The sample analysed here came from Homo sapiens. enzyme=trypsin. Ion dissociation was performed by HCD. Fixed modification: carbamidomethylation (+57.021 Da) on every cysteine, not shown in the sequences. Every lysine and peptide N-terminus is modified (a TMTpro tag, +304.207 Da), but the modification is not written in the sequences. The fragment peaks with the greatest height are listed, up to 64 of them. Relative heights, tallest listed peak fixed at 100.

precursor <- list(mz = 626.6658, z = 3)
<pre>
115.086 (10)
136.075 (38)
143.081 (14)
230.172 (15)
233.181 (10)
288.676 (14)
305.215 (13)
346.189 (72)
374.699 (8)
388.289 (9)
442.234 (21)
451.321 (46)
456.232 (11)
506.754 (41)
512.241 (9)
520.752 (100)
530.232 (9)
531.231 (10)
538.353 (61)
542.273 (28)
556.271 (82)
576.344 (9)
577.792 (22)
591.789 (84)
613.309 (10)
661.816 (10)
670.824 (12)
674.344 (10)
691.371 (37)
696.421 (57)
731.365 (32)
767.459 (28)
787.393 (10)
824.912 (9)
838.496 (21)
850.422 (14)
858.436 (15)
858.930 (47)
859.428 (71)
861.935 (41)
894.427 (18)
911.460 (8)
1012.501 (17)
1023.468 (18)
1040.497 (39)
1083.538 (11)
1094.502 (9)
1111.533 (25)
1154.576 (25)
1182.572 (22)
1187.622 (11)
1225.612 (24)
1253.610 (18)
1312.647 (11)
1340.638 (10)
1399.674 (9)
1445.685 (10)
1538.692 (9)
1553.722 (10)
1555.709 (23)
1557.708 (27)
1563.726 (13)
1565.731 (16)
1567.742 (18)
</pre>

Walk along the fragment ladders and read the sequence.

The precursor at m/z 626.6658, charge 3+, has a neutral mass of 1876.976 Da.

y ions, from the C-terminus, starting at water plus a proton (19.018):
y1 451.321: +432.303 = K(+304.21)
y2 538.353: +87.032 = S
y4 696.421: +158.068 = a gap that may be A + S, or G + T (this step gives no order)
y5 767.459: +71.038 = A
y6 838.496: +71.037 = A
y 1187.622: +349.126 = a gap that may be W + Y (this step gives no order)
Mass difference, last y ion to MH+: 690.36 = unidentified residues

For the b series, read from the N-terminus and start from a proton (1.007):
b2 576.344: +575.337 = a gap that may be D + R, after taking off the terminal +304.21 (this step gives no order)
b3 691.371: +115.027 = D
b5 911.460: +220.089 = a gap that may be G + Y (this step gives no order)
b6 1040.497: +129.037 = E
b7 1111.533: +71.036 = A
b8 1182.572: +71.039 = A
b9 1253.610: +71.038 = A
b10 1340.638: +87.028 = S
Delta mass, final b ion to full peptide (MH+ minus water): 519.33 = a gap that may be K(+304.21) + S (this step gives no order)

That gives <575.337>D<220.089>EAAASSK; these steps do not settle the rest.

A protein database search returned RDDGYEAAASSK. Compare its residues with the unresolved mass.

575.337 = (tmtpro)-RD (calculated 575.335)
220.089 = GY (calculated 220.085)
Total: 1876.978 Da calculated, 1876.976 Da from the precursor.

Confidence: near certain, 99%
Explained peaks:
- y1 +K, 451.32
- y2 +S, 538.35
- y4 +AS, 696.42
- y5 +A, 767.46
- y6 +A, 838.50
- y9 +GYE, 1187.62
- b2 +RD, 576.34
- b2++, 288.68
- b3 +D, 691.37
- b3++, 346.19
- b4++ +G, 374.70
- b5 +Y, 911.46
- b5++, 456.23
- b6 +E, 1040.50
- b6++, 520.75
- b7 +A, 1111.53
- b7++, 556.27
- b8 +A, 1182.57
- b8++, 591.79
- b9 +A, 1253.61
- b10 +S, 1340.64
- b10++, 670.82
- y11-H2O, 1399.67
- b3-NH3, 674.34
- b4-NH3, 731.37
- b5-NH3, 894.43
- b6-NH3, 1023.47
- b6-NH3++, 512.24
- b7-NH3, 1094.50
- b10-H2O++, 661.82
- a6, 1012.50
- a7, 1083.54
- a8, 1154.58
- a9, 1225.61
- a10, 1312.65
- internal AA-CO, 115.09
- internal AA, 143.08
- Imm-Y, 136.08
- whole tag, 305.22